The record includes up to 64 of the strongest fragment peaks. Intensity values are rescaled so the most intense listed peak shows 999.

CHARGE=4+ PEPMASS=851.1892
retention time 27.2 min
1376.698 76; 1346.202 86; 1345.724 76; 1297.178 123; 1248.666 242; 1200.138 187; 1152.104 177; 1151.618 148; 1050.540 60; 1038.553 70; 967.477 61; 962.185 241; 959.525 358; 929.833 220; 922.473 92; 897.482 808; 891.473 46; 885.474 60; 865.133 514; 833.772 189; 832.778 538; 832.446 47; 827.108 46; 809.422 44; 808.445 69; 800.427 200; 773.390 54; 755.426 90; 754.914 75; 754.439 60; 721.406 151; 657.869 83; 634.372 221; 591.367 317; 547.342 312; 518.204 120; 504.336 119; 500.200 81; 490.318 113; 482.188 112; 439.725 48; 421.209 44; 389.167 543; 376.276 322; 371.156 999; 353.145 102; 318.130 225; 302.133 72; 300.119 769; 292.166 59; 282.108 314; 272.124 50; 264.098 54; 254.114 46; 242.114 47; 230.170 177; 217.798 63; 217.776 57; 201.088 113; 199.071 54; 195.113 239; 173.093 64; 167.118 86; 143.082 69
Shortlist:
1. [Acetyl]-SSTAEPPPPPPPESAPSK[TMT6plex]PSAAGAGGSSSGNK[TMT6plex] (very strong)
Modified residues: acetylation on the N-terminus, a TMT 6/10/11-plex tag on K18 and a TMT 6/10/11-plex tag on K32 | Theoretical neutral mass: 3400.7152 Da | Explained intensity: 78% | Backbone bonds with an ion: 20 of 31 | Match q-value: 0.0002 | Protein match: SWI/SNF related, matrix associated, actin dependent regulator of chromatin, subfamily a, member 5 (Smarca5, A0A8I5ZQQ5) | Position in protein: 2-33 | Protein's organism: Rattus norvegicus | Neutral mass: 3400.728 Da | Residues the ladder does not order: S1-T3, P12-E13, S14-A15, P16-K18, P19-A22, G23-A24
Peaks accounted for: 143.082 internal-AA, 167.118 internal-PP-CO, 173.093 internal-TA, 195.113 internal-PP, 199.071 b2-H2O, 201.088 internal-AE, 230.170 whole tag, 292.166 internal-PPP, 300.119 b3-H2O, 302.133 internal-TAE, 318.130 b3, 371.156 b4-H2O, 376.276 y1, 389.167 b4, 421.209 internal-EPPP, 490.318 y2, 500.200 b5-H2O, 518.204 b5, 547.342 y3, 634.372 y4, 721.406 y5, 800.427 y22+++, 808.445 y6, 832.778 y23+++, 865.133 y24+++, 897.482 y25+++, 922.473 y8, 929.833 y26+++, 959.525 y17++, 962.185 y27+++, 1038.553 y19++, 1050.540 y10, 1151.618 y21++, 1200.138 y22++, 1248.666 y23++, 1297.178 y24++, 1345.724 y25++, 1376.698 y14

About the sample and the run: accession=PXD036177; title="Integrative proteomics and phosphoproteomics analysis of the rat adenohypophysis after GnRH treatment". Sampled organism(s): Rattus norvegicus. Sample conditions: material: adenohypophysis; multiplexed conditions: negative control and GnRH (gonadorelin) treated. The digesting enzyme was trypsin. Fragmentation was carried out by HCD, with Q Exactive HF as the instrument.